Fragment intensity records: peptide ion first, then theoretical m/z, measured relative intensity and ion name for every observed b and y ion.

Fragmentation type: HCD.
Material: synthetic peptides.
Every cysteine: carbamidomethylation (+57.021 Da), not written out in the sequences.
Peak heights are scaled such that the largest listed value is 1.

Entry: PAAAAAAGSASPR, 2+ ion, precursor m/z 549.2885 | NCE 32
'1000.52' '0.35' <y12>;
'929.48' '0.80' <y11>;
'858.44' '0.59' <y10>;
'826.41' '0.01' <b11>;
'787.41' '0.95' <y9>;
'716.37' '1.00' <y8>;
'645.33' '0.81' <y7>;
'574.29' '0.65' <y6>;
'524.28' '0.10' <b7>;
'517.27' '0.11' <y5>;
'453.25' '0.28' <b6>;
'430.24' '0.07' <y4>;
'382.21' '0.46' <b5>;
'359.20' '0.05' <y3>;
'311.17' '0.69' <b4>;
'272.17' '0.07' <y2>;
'240.13' '0.99' <b3>;
'175.12' '0.02' <y1>;
'169.10' '0.78' <b2>

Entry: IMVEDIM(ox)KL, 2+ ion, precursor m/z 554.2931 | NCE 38
'994.49' '0.20' <y8>;
'863.45' '0.53' <y7>;
'764.39' '0.37' <y6>;
'635.34' '0.33' <y5>;
'588.27' '0.13' <b5>;
'520.32' '0.21' <y4>;
'407.23' '0.83' <y3>;
'344.20' '0.03' <b3>;
'260.20' '0.76' <y2>;
'245.13' '1.00' <b2>;
'132.10' '0.06' <y1>

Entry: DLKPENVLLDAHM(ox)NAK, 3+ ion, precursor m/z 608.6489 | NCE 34
'1370.67' '0.03' <y12>;
'1241.63' '0.09' <y11>;
'1137.61' '0.04' <b10>;
'1127.59' '0.06' <y10>;
'1028.52' '0.39' <y9>;
'1022.59' '0.01' <b9>;
'915.44' '0.79' <y8>;
'909.50' '0.24' <b8>;
'803.90' '0.01' <b14++>;
'802.35' '0.89' <y7>;
'798.41' '0.19' <y14++>;
'796.42' '0.96' <b7>;
'734.37' '0.67' <y13++>;
'697.35' '1.00' <b6>;
'687.32' '0.57' <y6>;
'685.84' '0.10' <y12++>;
'673.36' '0.03' <b12++>;
'621.32' '0.11' <y11++>;
'616.29' '0.51' <y5>;
'583.31' '0.14' <b5>;
'569.31' '0.13' <b10++>;
'514.76' '0.11' <y9++>;
'479.23' '0.53' <y4>;
'458.22' '0.26' <y8++>;
'455.26' '0.04' <b8++>;
'401.68' '0.21' <y7++>;
'398.71' '0.11' <b7++>;
'357.21' '0.09' <b3>;
'349.18' '0.17' <b6++>;
'344.17' '0.41' <y6++>;
'332.19' '0.29' <y3>;
'308.65' '0.24' <y5++>;
'229.12' '0.27' <b2>;
'218.15' '0.16' <y2>;
'147.11' '0.29' <y1>

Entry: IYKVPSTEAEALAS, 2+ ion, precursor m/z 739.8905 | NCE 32
'1302.69' '0.07' <b12>;
'1202.63' '0.05' <y12>;
'1189.61' '0.70' <b11>;
'1118.57' '0.22' <b10>;
'1074.53' '0.02' <y11>;
'989.53' '0.20' <b9>;
'975.46' '0.06' <y10>;
'918.49' '0.16' <b8>;
'789.45' '0.06' <b7>;
'651.85' '0.05' <b12++>;
'601.37' '0.06' <b5>;
'595.31' '0.42' <b11++>;
'559.79' '0.89' <b10++>;
'504.32' '1.00' <b4>;
'495.27' '0.53' <b9++>;
'459.75' '0.21' <b8++>;
'405.25' '0.27' <b3>;
'361.21' '0.04' <y4>;
'290.17' '0.10' <y3>;
'277.15' '0.47' <b2>;
'177.09' '0.58' <y2>;
'106.05' '0.17' <y1>

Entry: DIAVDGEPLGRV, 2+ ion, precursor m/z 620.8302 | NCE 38
'1012.54' '0.35' <y10>;
'941.51' '0.31' <y9>;
'842.44' '0.89' <y8>;
'727.41' '0.81' <y7>;
'670.39' '0.05' <y6>;
'541.35' '0.88' <y5>;
'444.29' '0.03' <y4>;
'399.22' '0.02' <b4>;
'331.21' '0.07' <y3>;
'300.16' '0.51' <b3>;
'274.19' '0.02' <y2>;
'229.12' '1.00' <b2>

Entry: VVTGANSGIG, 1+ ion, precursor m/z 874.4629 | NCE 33
'799.43' '0.13' <b9>;
'686.35' '0.45' <b8>;
'676.33' '0.28' <y8>;
'629.33' '0.46' <b7>;
'575.28' '0.07' <y7>;
'542.29' '0.38' <b6>;
'518.26' '0.07' <y6>;
'447.22' '0.22' <y5>;
'428.25' '0.81' <b5>;
'357.21' '0.43' <b4>;
'333.18' '0.17' <y4>;
'300.19' '0.42' <b3>;
'246.14' '0.13' <y3>;
'199.14' '1.00' <b2>;
'189.12' '0.10' <y2>

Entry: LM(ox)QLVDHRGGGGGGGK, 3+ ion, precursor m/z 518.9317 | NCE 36
'1166.60' '0.02' <y13>;
'1053.52' '0.09' <y12>;
'954.45' '0.11' <y11>;
'839.42' '0.21' <y10>;
'721.35' '0.05' <y15++>;
'702.36' '0.05' <y9>;
'647.82' '0.11' <b13++>;
'583.80' '0.29' <y13++>;
'546.26' '0.11' <y8>;
'527.26' '0.18' <y12++>;
'502.27' '0.02' <b4>;
'477.73' '0.15' <y11++>;
'432.22' '0.04' <y6>;
'420.22' '1.00' <y10++>;
'389.19' '0.12' <b3>;
'375.20' '0.01' <y5>;
'351.69' '0.02' <y9++>;
'318.18' '0.04' <y4>;
'261.16' '0.04' <y3>;
'261.13' '0.12' <b2>;
'204.13' '0.09' <y2>;
'147.11' '0.13' <y1>;
'131.08' '0.07' <y3++>

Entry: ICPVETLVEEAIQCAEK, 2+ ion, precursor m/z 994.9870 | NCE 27
'1715.85' '0.77' <y15>;
'1618.80' '0.08' <y14>;
'1519.73' '0.45' <y13>;
'1390.69' '0.56' <y12>;
'1289.64' '0.34' <y11>;
'1176.56' '0.81' <y10>;
'1077.49' '0.83' <y9>;
'948.45' '0.30' <y8>;
'938.45' '0.09' <y16++>;
'912.49' '0.10' <b8>;
'858.43' '1.00' <y15++>;
'819.40' '0.29' <y7>;
'813.42' '0.12' <b7>;
'748.37' '0.21' <y6>;
'700.33' '0.13' <b6>;
'635.28' '0.40' <y5>;
'599.29' '0.14' <b5>;
'507.22' '0.26' <y4>;
'470.24' '0.12' <b4>;
'276.16' '0.08' <y2>;
'274.12' '0.80' <b2>;
'147.11' '0.07' <y1>

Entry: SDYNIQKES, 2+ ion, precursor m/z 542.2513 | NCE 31
'996.46' '0.10' <y8>;
'978.45' '0.17' <b8>;
'881.44' '0.46' <y7>;
'721.32' '0.15' <b6>;
'718.37' '0.69' <y6>;
'604.33' '0.50' <y5>;
'593.26' '0.44' <b5>;
'491.25' '0.73' <y4>;
'480.17' '0.52' <b4>;
'441.22' '0.19' <y7++>;
'366.13' '0.33' <b3>;
'363.19' '1.00' <y3>;
'235.09' '0.08' <y2>;
'203.07' '0.77' <b2>;
'106.05' '0.33' <y1>

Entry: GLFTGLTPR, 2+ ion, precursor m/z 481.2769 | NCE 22
'791.44' '0.46' <y7>;
'690.38' '0.03' <b7>;
'644.37' '0.91' <y6>;
'589.33' '0.05' <b6>;
'543.32' '1.00' <y5>;
'486.30' '0.19' <y4>;
'476.25' '0.05' <b5>;
'419.23' '0.26' <b4>;
'396.22' '0.79' <y7++>;
'373.22' '0.31' <y3>;
'322.69' '0.03' <y6++>;
'318.18' '0.30' <b3>;
'272.17' '0.16' <y2>;
'171.11' '0.30' <b2>

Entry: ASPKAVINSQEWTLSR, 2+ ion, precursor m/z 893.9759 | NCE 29
'1403.73' '0.50' <y12>;
'1332.69' '0.45' <y11>;
'1233.62' '0.66' <y10>;
'1120.54' '0.68' <y9>;
'1006.50' '0.23' <y8>;
'919.46' '0.11' <y7>;
'858.46' '0.14' <y15++>;
'814.94' '1.00' <y14++>;
'806.92' '0.09' <b15++>;
'791.40' '0.11' <y6>;
'766.41' '0.07' <y13++>;
'667.41' '0.09' <b7>;
'662.36' '0.16' <y5>;
'554.33' '0.27' <b6>;
'476.28' '0.11' <y4>;
'455.26' '0.27' <b5>;
'384.22' '0.05' <b4>;
'375.24' '0.05' <y3>;
'262.15' '0.09' <y2>;
'175.12' '0.05' <y1>

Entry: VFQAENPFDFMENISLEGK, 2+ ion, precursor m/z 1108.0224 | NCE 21
'1840.84' '0.12' <y16>;
'1769.81' '0.19' <y15>;
'1682.75' '0.12' <b14>;
'1640.76' '0.38' <y14>;
'1526.72' '1.00' <y13>;
'1429.67' '0.06' <y12>;
'1282.60' '0.19' <y11>;
'1195.54' '0.12' <b10>;
'1167.57' '0.19' <y10>;
'1058.49' '0.06' <y18++>;
'1048.47' '0.12' <b9>;
'1020.50' '0.25' <y9>;
'984.95' '0.38' <y17++>;
'889.46' '0.19' <y8>;
'760.42' '0.19' <y7>;
'689.33' '0.75' <b6>;
'646.38' '0.06' <y6>;
'575.28' '0.44' <b5>;
'533.29' '0.62' <y5>;
'446.24' '0.31' <b4>;
'375.20' '0.25' <b3>;
'333.18' '0.25' <y3>;
'247.14' '0.06' <b2>;
'204.13' '0.31' <y2>

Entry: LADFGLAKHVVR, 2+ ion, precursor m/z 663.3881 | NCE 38
'1212.68' '0.13' <y11>;
'1141.65' '0.41' <y10>;
'1026.62' '0.40' <y9>;
'879.55' '1.00' <y8>;
'822.53' '0.29' <y7>;
'709.45' '0.96' <y6>;
'638.41' '0.51' <y5>;
'606.85' '0.16' <y11++>;
'571.33' '0.20' <y10++>;
'513.81' '0.44' <y9++>;
'510.31' '0.64' <y4>;
'504.25' '0.19' <b5>;
'440.28' '0.28' <y8++>;
'373.26' '0.25' <y3>;
'355.23' '0.04' <y6++>;
'300.16' '0.60' <b3>;
'274.19' '0.15' <y2>;
'185.13' '0.36' <b2>;
'175.12' '0.56' <y1>